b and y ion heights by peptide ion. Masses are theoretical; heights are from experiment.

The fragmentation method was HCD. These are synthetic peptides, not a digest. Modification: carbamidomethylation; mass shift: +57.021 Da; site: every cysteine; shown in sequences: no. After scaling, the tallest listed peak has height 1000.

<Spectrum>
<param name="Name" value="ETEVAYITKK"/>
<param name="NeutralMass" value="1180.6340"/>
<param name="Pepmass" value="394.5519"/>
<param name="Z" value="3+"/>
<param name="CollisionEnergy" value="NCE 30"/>
<mz>489.340 376.255 652.403 723.440 362.224 326.705 275.208 147.113 231.098 411.758 245.173 822.508 476.279 360.140 188.631</mz>
<relInt>1000 920 740 610 480 350 330 290 200 130 110 100 70 50 20</relInt>
<assignment>"y(4)" "y(3)" "y(5)" "y(6)" "y(6)^2+" "y(5)^2+" "y(2)" "y(1)" "b(2)" "y(7)^2+" "y(4)^2+" "y(7)" "y(8)^2+" "b(3)" "y(3)^2+"</assignment>
</Spectrum>

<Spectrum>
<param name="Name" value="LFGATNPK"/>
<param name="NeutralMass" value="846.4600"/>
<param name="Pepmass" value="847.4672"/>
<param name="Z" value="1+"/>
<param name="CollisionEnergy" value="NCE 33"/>
<mz>244.166 358.208 318.181 587.315 459.256 604.309 261.160 147.113 389.218 734.383</mz>
<relInt>1000 620 480 460 320 250 220 200 200 160</relInt>
<assignment>"y(2)" "y(3)" "b(3)" "y(6)" "y(4)" "b(6)" "b(2)" "y(1)" "b(4)" "y(7)"</assignment>
</Spectrum>

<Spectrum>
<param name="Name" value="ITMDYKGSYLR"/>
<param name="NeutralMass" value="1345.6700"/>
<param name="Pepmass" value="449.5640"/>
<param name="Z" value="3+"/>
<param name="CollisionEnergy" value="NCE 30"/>
<mz>595.320 617.300 566.776 443.743 501.256 723.415 1001.505 362.211 175.119 215.139 886.478 538.298 451.266 288.203</mz>
<relInt>1000 800 450 380 310 300 220 170 160 160 160 90 50 30</relInt>
<assignment>"y(5)" "y(10)^2+" "y(9)^2+" "y(7)^2+" "y(8)^2+" "y(6)" "y(8)" "y(6)^2+" "y(1)" "b(2)" "y(7)" "y(4)" "y(3)" "y(2)"</assignment>
</Spectrum>

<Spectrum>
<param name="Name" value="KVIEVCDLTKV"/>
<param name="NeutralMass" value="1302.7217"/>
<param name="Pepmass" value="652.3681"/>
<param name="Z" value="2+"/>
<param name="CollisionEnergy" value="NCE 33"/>
<mz>246.181 1076.566 228.171 347.229 341.255 963.482 735.371 834.439 844.423 1058.555 460.313 470.297 569.366 957.507 575.340 1175.634</mz>
<relInt>1000 625 500 375 312 312 250 250 250 250 187 187 187 187 125 125</relInt>
<assignment>"y(2)" "y(9)" "b(2)" "y(3)" "b(3)" "y(8)" "y(6)" "y(7)" "b(7)" "b(9)" "y(4)" "b(4)" "b(5)" "b(8)" "y(5)" "y(10)"</assignment>
</Spectrum>

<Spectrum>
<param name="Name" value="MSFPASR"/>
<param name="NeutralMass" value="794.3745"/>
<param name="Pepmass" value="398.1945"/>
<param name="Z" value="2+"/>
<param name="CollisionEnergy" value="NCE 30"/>
<mz>430.241 664.341 577.309 215.624 219.080 333.188 289.158 175.119 262.151 366.148</mz>
<relInt>1000 590 340 250 140 110 100 90 20 10</relInt>
<assignment>"y(4)" "y(6)" "y(5)" "y(4)^2+" "b(2)" "y(3)" "y(5)^2+" "y(1)" "y(2)" "b(3)"</assignment>
</Spectrum>

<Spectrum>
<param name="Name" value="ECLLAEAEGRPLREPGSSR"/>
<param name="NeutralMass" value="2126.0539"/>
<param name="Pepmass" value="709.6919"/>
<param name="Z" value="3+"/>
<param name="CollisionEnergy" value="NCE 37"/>
<mz>290.081 503.257 806.414 403.165 862.956 175.119 606.334 499.773 706.374 919.498 770.895 632.300 748.388 516.249 976.978 812.909 998.538 999.513 262.151 670.855 787.365 1129.531</mz>
<relInt>1000 639 486 431 347 306 278 250 236 236 181 125 69 56 56 42 42 42 28 28 28 14</relInt>
<assignment>"b(2)" "y(5)" "y(15)^2+" "b(3)" "y(16)^2+" "y(1)" "y(11)^2+" "y(9)^2+" "y(13)^2+" "y(17)^2+" "y(14)^2+" "y(6)" "b(13)^2+" "b(4)" "b(18)^2+" "b(14)^2+" "y(9)" "y(18)^2+" "y(2)" "y(12)^2+" "b(7)" "b(10)"</assignment>
</Spectrum>

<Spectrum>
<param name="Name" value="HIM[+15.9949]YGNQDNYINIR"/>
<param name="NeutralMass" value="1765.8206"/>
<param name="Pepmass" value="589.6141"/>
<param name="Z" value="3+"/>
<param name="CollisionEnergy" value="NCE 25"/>
<mz>515.330 402.246 678.393 792.436 907.463 732.313 626.756 430.690 366.660 561.249 618.270 398.186 1089.442 309.639 975.399 860.372 488.203 288.203 175.119 251.150 281.128 1252.505 258.169 339.700 545.225</mz>
<relInt>1000 790 550 550 380 360 340 300 290 290 280 210 180 150 140 130 120 110 100 80 30 30 20 20 20</relInt>
<assignment>"y(4)" "y(3)" "y(5)" "y(6)" "y(7)" "b(6)" "b(10)^2+" "b(7)^2+" "b(6)^2+" "b(4)" "b(5)" "b(3)" "b(9)" "b(5)^2+" "b(8)" "b(7)" "b(8)^2+" "y(2)" "y(1)" "b(2)" "b(4)^2+" "b(10)" "y(4)^2+" "y(5)^2+" "b(9)^2+"</assignment>
</Spectrum>

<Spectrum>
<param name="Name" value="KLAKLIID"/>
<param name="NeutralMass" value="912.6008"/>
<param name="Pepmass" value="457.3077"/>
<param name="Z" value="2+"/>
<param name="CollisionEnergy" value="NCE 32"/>
<mz>667.487 247.129 672.429 554.402 313.223 785.513 334.247 441.318 134.045 242.186 390.789 601.392 277.705 780.571 301.200 360.213</mz>
<relInt>1000 790 491 456 386 281 263 246 193 158 105 105 70 70 35 35</relInt>
<assignment>"b(6)" "y(2)" "y(6)" "b(5)" "b(3)" "y(7)" "b(6)^2+" "b(4)" "y(1)" "b(2)" "b(7)^2+" "y(5)" "b(5)^2+" "b(7)" "y(5)^2+" "y(3)"</assignment>
</Spectrum>

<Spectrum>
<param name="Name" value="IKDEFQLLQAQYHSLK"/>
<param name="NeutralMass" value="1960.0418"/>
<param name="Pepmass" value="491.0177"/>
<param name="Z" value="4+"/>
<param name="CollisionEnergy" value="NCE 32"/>
<mz>846.447 544.298 347.229 647.351 761.383 484.288 147.113 423.727 487.756 775.410 600.840 974.505 381.195 486.256 633.324 874.467 260.197 242.186 357.213 317.166 1087.589 324.179 363.201 437.737</mz>
<relInt>1000 702 596 575 532 511 489 447 447 319 277 277 255 255 255 255 192 128 128 106 64 43 43 43</relInt>
<assignment>"y(7)" "y(9)^2+" "y(3)" "y(5)" "b(6)" "y(4)" "y(1)" "y(7)^2+" "y(8)^2+" "y(6)" "y(10)^2+" "y(8)" "b(6)^2+" "b(4)" "b(5)" "b(7)" "y(2)" "b(2)" "b(3)" "b(5)^2+" "y(9)" "y(5)^2+" "y(9)^3+" "b(7)^2+"</assignment>
</Spectrum>

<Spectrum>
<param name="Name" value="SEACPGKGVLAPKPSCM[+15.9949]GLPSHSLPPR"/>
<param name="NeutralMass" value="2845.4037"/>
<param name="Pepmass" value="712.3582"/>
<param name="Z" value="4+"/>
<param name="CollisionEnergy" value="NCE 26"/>
<mz>696.869 800.428 890.484 776.374 217.082 445.746 706.399 369.224 569.341 888.948 922.429 288.119 353.703 877.450 1070.530 448.150 592.968 853.771 924.466 978.971 175.119 482.309 535.769 684.332 768.077 840.421 886.409 999.493 1059.053</mz>
<relInt>1000 1000 1000 636 545 545 545 364 364 364 364 273 273 273 273 182 182 182 182 182 91 91 91 91 91 91 91 91 91</relInt>
<assignment>"b(14)^2+" "y(23)^3+" "y(8)" "y(14)^2+" "b(2)" "y(8)^2+" "y(6)" "y(3)" "y(5)" "y(16)^2+" "b(18)^2+" "b(3)" "y(6)^2+" "y(25)^3+" "b(11)" "b(4)" "y(16)^3+" "y(24)^3+" "y(17)^2+" "b(19)^2+" "y(1)" "y(4)" "b(11)^2+" "y(12)^2+" "y(22)^3+" "y(15)^2+" "b(9)" "b(10)" "y(20)^2+"</assignment>
</Spectrum>

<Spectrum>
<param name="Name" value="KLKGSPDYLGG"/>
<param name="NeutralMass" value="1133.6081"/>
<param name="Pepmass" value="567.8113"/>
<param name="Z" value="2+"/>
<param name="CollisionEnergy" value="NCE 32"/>
<mz>889.478 445.243 726.414 133.061 501.785 246.145 1002.562 514.335 363.711 242.186 370.281 621.288 893.436 530.295 1006.520 409.208 427.303 611.388</mz>
<relInt>1000 480 290 210 200 180 170 120 110 60 50 50 50 40 30 20 20 10</relInt>
<assignment>"b(8)" "b(8)^2+" "b(7)" "y(2)" "b(9)^2+" "y(3)" "b(9)" "b(5)" "b(7)^2+" "b(2)" "b(3)" "y(6)" "y(9)" "b(10)^2+" "y(10)" "y(4)" "b(4)" "b(6)"</assignment>
</Spectrum>

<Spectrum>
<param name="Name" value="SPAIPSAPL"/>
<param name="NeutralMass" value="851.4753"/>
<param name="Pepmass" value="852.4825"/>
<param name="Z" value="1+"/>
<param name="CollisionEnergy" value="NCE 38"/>
<mz>256.129 229.155 185.092 300.192 369.213 484.277</mz>
<relInt>1000 690 320 110 90 70</relInt>
<assignment>"b(3)" "y(2)" "b(2)" "y(3)" "b(4)" "y(5)"</assignment>
</Spectrum>

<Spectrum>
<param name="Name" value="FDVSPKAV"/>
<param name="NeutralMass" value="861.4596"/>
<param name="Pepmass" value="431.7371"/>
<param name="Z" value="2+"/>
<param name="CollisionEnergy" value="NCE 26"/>
<mz>263.103 414.271 600.372 501.303 715.398 118.086 317.218 362.171 189.123 449.203 300.689</mz>
<relInt>1000 980 790 770 690 180 180 100 80 50 20</relInt>
<assignment>"b(2)" "y(4)" "y(6)" "y(5)" "y(7)" "y(1)" "y(3)" "b(3)" "y(2)" "b(4)" "y(6)^2+"</assignment>
</Spectrum>